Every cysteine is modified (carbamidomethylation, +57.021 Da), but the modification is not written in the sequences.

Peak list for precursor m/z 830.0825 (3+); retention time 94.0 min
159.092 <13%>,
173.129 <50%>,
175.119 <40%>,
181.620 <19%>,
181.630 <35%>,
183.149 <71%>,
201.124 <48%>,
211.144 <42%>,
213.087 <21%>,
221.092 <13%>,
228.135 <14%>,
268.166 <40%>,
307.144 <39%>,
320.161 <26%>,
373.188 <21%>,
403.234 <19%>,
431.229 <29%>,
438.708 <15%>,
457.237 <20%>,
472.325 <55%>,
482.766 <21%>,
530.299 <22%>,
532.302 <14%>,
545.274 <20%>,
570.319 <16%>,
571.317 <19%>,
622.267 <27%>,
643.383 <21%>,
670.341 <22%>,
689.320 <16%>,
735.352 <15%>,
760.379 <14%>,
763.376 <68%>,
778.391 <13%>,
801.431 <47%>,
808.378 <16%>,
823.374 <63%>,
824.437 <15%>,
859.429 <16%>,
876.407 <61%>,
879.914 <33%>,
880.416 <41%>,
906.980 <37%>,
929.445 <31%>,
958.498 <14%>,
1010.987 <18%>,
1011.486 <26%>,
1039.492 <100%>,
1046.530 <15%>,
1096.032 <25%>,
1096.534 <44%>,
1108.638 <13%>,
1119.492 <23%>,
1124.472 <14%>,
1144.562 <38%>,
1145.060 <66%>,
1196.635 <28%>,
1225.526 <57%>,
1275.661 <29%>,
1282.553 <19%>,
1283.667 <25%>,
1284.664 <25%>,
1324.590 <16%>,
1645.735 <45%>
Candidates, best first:
#1 VTPLGYVLPSHVTEEMLWECK - confident, 99%
Theoretical neutral mass: 2487.2178 Da
Error: +3.2 ppm
Cleavages seen: 13 of 20
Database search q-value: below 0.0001
Source protein: Glutamine-rich 1 (Qrich1, G3IB72)
Taxon: Cricetulus griseus
Observed mass: 2487.226 Da
Assigned peaks: 307.144 y2 | 622.267 y4 | 735.352 y5 | 1124.472 y8 | 1225.526 y9 | 1324.590 y10 | 1645.735 y13 | 823.374 y13²⁺ | 879.914 y14²⁺ | 929.445 y15²⁺ | 1010.987 y16²⁺ | 1039.492 y17²⁺ | 1096.032 y18²⁺ | 1144.562 y19²⁺ | 763.376 y19³⁺ | 201.124 b2 | 173.129 a2 | 268.166 int PLG | 320.161 int GYV | 431.229 int PLGY | 530.299 int PLGYV | 643.383 int PLGYVL | 159.092 immonium W | 880.416 y14²⁺ 13C | 1011.486 y16²⁺ 13C | 1096.534 y18²⁺ 13C | 1145.060 y19²⁺ 13C

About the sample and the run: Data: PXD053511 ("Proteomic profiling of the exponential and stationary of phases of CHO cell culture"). Source organism: Cricetulus griseus. Experimental condition: strain: CHO-K1GS (non-antibody producing); material: cell pellet; medium: CD FortiCHO with 4 mM L-glutamine; treatment: cycloheximide before harvest; dose: 100 µg/ml for 5 min; time: 96 h (exponential phase). Digestion of the proteins employed trypsin. MS2 spectra: HCD, acquired on Orbitrap Eclipse.